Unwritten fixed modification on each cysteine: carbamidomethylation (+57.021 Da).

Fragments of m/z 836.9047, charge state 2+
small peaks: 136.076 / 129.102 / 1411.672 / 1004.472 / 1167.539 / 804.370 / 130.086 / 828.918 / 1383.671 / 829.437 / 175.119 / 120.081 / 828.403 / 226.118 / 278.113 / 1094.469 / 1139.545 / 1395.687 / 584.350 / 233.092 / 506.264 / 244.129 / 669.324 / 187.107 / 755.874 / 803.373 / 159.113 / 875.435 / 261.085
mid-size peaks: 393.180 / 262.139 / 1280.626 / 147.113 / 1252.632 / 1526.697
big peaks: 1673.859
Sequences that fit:
  YNGGVLRDEYIMDK - 99%
Mods: none
Chemical formula: C73H113N19O24S
Protein: Uncharacterized protein (NEMVEDRAFT_v1g247512, A7SUN8)
Species: Nematostella vectensis
Precursor neutral mass: 1671.795 Da
Cleavage: one end was not made by the enzyme
Order not shown by the fragments: Y1-N2, G3-D8
Peak labels:
  129.10 y1-H2O
  130.09 y1-NH3
  136.08 Y immonium
  147.11 y1
  244.13 y2-H2O
  261.09 b2-NH3
  262.14 y2
  278.11 b2
  393.18 y3
  506.26 y4
  669.32 y5
  875.44 b8
  1004.47 b9
  1139.55 a10
  1167.54 b10
  1252.63 a11
  1280.63 b11
  1383.67 a12
  1395.69 y12
  1411.67 b12
  1526.70 b13

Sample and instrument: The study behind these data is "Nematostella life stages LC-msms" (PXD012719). Species of origin: Nematostella vectensis. Digestion of the proteins employed trypsin. What were the spectra measured on? Q Exactive. Note that fragments of known charge are reported as if singly charged.